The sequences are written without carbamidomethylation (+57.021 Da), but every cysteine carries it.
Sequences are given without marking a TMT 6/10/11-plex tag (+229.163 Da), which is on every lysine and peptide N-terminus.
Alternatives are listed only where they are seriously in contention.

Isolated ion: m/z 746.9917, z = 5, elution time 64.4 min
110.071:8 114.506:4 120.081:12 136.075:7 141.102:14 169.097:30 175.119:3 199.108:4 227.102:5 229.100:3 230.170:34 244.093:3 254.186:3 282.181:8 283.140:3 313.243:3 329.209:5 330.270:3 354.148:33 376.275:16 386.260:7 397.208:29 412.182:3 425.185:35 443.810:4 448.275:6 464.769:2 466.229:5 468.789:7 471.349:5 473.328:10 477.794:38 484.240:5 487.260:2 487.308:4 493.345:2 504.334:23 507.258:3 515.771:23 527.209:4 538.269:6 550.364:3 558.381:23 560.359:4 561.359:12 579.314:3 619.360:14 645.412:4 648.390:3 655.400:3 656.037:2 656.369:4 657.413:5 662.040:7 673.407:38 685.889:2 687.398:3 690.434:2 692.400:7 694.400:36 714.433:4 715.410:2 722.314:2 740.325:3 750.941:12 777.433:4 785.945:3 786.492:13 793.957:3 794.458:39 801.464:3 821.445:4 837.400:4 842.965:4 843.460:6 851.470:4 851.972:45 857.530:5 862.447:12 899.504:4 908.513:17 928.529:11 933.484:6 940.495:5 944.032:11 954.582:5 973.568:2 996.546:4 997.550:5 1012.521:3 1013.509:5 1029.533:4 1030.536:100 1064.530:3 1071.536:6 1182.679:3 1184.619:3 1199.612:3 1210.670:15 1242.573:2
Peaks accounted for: 110.071 (imm H), 120.081 (imm F), 230.170 (intact tag), 376.275 (y(1)), 448.275 (b(2)), 464.769 (y(7)++), 473.328 (y(2)), 561.359 (b(3)), 645.412 (y(4)), 692.400 (b(4)), 821.445 (b(5)), 928.529 (y(7)), 933.484 (precursor++++), 1064.530 (b(7))
Candidate: AFLMEQDPENDFLVTSHIHLHVPEGATPK
Chance of being right: 0.90
Modifications: only the fixed ones
Backbone bonds with an ion: 9 of 28
Organism: Mus musculus

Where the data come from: Origin (species): Mus musculus. Tissue-resolved proteome and N-glycoproteome atlas of adult male and female C57BL/6N mice across many tissues. Each tissue was analysed as a TMT 11-plex set of five males and five females plus a pooled reference. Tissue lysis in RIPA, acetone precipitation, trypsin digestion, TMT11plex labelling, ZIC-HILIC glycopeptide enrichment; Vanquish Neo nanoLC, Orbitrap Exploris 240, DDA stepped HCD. Sample conditions: strain: C57BL/6N; sex: male and female mixed in TMT set. Proteins were proteolysed with trypsin. The peptide ions were fragmented by HCD; the mass spectrometer was Orbitrap Exploris 240.